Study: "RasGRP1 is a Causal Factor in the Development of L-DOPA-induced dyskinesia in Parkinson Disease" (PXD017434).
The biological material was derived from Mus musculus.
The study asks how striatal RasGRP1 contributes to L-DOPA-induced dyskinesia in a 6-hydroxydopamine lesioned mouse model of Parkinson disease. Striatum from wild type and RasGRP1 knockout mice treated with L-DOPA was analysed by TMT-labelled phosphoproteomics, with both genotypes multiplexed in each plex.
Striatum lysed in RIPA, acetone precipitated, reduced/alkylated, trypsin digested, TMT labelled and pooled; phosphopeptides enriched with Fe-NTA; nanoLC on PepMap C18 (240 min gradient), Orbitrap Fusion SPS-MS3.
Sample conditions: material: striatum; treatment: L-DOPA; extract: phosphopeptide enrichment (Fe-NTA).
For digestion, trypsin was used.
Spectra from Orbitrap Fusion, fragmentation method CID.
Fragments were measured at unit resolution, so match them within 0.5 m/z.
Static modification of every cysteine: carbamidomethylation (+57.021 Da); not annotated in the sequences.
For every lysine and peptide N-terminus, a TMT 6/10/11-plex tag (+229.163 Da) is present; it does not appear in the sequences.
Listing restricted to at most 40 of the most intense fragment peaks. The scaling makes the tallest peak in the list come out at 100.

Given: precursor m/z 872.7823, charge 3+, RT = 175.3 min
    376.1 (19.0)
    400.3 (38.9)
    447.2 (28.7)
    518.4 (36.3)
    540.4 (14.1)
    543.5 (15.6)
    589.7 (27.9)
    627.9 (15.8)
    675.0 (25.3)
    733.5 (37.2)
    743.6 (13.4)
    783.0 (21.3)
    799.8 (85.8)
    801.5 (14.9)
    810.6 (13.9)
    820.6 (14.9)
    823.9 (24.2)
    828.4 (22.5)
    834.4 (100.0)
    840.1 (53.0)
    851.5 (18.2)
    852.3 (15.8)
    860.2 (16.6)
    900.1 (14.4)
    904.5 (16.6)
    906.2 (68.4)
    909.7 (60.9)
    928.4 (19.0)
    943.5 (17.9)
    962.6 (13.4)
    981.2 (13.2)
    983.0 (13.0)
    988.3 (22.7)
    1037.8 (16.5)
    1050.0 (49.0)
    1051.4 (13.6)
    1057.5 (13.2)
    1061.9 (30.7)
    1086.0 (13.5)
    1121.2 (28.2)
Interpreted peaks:
mz,ion
376.1,y1 +K
447.2,y2 +A
518.4,y3 +A
400.3,y6 2+ +PLA
928.4,y7 +E
627.9,y10 2+ +PTQ
810.6,y13 2+ +PTS[Phospho]
981.2,y16 2+ +SSS[Phospho]
1037.8,y17 2+ +L
743.6,b5
909.7,b14 2+
1050.0,b17 2+ +PLA
1086.0,b18 2+ +A
1121.2,b19 2+ +A
840.1,parent-H3PO4 3+
Candidate: TLVLSSS[Phospho]PTS[Phospho]PTQEPLAAAK
Est. probability: 0.55
Not ruled out: TLVLSS[Phospho]SPTS[Phospho]PTQEPLAAAK 0.10; TLVLSS[Phospho]S[Phospho]PTSPTQEPLAAAK 0.05; TLVLS[Phospho]SSPTS[Phospho]PTQEPLAAAK 0.05
The site of the modification is ambiguous.
Precursor neutral mass: 2615.325 Da